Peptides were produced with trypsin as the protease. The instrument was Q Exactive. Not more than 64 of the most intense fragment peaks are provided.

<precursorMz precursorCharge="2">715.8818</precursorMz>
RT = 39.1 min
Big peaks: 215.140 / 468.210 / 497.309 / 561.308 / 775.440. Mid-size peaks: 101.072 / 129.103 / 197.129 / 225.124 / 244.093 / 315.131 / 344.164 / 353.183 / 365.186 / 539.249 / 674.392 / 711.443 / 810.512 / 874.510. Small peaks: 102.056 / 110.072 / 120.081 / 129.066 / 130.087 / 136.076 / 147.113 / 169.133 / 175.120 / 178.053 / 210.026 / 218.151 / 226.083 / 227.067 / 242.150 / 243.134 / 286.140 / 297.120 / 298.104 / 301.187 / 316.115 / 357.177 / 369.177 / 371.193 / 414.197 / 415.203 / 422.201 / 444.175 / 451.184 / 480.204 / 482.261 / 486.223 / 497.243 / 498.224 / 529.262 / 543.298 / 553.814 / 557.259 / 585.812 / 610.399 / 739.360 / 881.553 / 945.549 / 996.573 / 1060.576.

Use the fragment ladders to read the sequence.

The precursor is at m/z 715.8818, its charge is 2+, and its neutral mass is 1429.749 Da.

y series read C-terminus first; origin at water plus a proton (19.018):
y1 147.113: +128.095 = K
y2 218.151: +71.038 = A
y3 365.186: +147.035 = M(+15.99)
y5 561.308: +196.122 = possibly P + V
y6 674.392: +113.084 = L/I
y7 775.440: +101.048 = T
y8 874.510: +99.070 = V
y9 945.549: +71.039 = A
y10 1060.576: +115.027 = D
From the final y ion to the full peptide (MH+): 370.18 = a stretch that the mass alone does not identify

Reading from the N-terminal end, the b series starts at a proton (1.007):
b2 243.134: +242.127 = possibly E + L/I, or K + N
b3 371.193: +128.059 = Q
b4 486.223: +115.030 = D
b5 557.259: +71.036 = A

From these steps alone: [242.127]QDAVTL[196.122]M[+15.9949]AK. Read L as L or I.

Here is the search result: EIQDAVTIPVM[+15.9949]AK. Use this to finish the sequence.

242.127 = EI (calculated 242.127)
196.122 = PV (calculated 196.121)
Whole peptide: calculated 1429.749 Da, measured 1429.749.

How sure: firm
Marked peaks:
101.072,imm(Q)
102.056,a1
129.103,y1-H2O
130.087,y1-NH3
147.113,y1
169.133,internal PV-CO
197.129,internal PV
215.140,a2
218.151,y2
225.124,b2-H2O
242.150,internal IQ
243.134,b2
244.093,internal QD
286.140,internal DAV
301.187,y3-CH4SO
315.131,internal QDA
344.164,internal PVM[+15.9949]
353.183,b3-H2O
357.177,internal IQD
365.186,y3
371.193,b3
414.197,internal QDAV
415.203,internal PVM[+15.9949]A
468.210,b4-H2O
486.223,b4
497.309,y5-CH4SO
529.262,a5
539.249,b5-H2O
557.259,b5
561.308,y5
585.812,y11-H2O++
610.399,y6-CH4SO
674.392,y6
711.443,y7-CH4SO
739.360,b7-H2O
775.440,y7
810.512,y8-CH4SO
874.510,y8
881.553,y9-CH4SO
945.549,y9
996.573,y10-CH4SO
1060.576,y10